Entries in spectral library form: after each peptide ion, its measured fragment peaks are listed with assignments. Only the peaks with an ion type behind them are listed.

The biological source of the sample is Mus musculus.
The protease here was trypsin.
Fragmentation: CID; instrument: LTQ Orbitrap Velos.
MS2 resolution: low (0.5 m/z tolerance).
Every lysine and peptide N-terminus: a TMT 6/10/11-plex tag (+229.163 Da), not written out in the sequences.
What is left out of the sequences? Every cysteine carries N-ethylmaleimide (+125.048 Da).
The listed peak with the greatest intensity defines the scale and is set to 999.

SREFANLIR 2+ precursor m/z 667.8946
473.32 47 b(2)
580.76 89 b(8)²⁺
602.42 35 b(3)
659.30 999 precursor-H2O²⁺
732.51 33 b(4)-NH3
733.38 79 y(6)
862.51 60 y(7)
1132.67 74 a(8)
1143.58 37 b(8)-NH3
1160.61 204 b(8)
Chance of being right: 98%

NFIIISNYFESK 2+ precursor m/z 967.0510
463.31 434 y(2) or a(2)
491.32 565 b(2)
604.40 583 b(3)
717.39 588 b(4)
739.44 295 y(4)
830.52 409 b(5)
917.57 280 b(6)
958.28 461 precursor-H2O²⁺
1103.56 521 y(7)
1216.62 554 y(8)
1329.63 550 y(9)
1589.80 999 y(11)
1590.76 510 y(11) iso1
Chance of being right: 99%

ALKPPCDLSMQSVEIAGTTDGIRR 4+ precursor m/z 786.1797
251.26 403 y(4)²⁺
386.44 351 b(3)²⁺ or a(2)
530.48 249 y(10)²⁺
655.01 897 b(7)²⁺
711.52 174 b(8)²⁺
754.85 344 b(9)²⁺
771.37 288 b(3)
820.64 278 b(10)²⁺
858.50 257 y(8)-NH3
861.19 171 y(16)²⁺
884.62 380 b(11)²⁺
910.38 209 y(22)³⁺
917.62 695 y(17)²⁺
928.34 275 b(12)²⁺
968.73 208 b(13)-H2O²⁺
990.09 999 b(23)³⁺
1042.25 826 b(14)²⁺
1186.33 548 y(21)²⁺
1321.37 675 b(20)²⁺
Chance of being right: 99%

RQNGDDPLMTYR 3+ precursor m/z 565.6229
400.74 148 b(5)²⁺
422.29 38 y(3)-NH3
458.31 999 b(6)²⁺
559.85 39 precursor-H2O³⁺
628.84 21 b(9)²⁺
679.32 21 b(10)²⁺
760.99 23 b(11)²⁺
780.43 500 y(6)
781.40 61 y(6) iso1
895.42 50 y(7)
Chance of being right: 99%

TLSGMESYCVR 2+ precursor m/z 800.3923
444.31 241 b(2)
719.39 379 b(5)
752.31 688 y(5)
791.31 999 precursor-H2O²⁺
848.53 571 b(6)
918.47 178 b(7)-NH3
935.42 176 b(7)
1069.38 345 y(8)
1098.51 208 b(8)
1156.44 449 y(9)
1269.50 437 y(10)
1326.45 266 b(9)
1425.61 236 b(10)
Chance of being right: 99%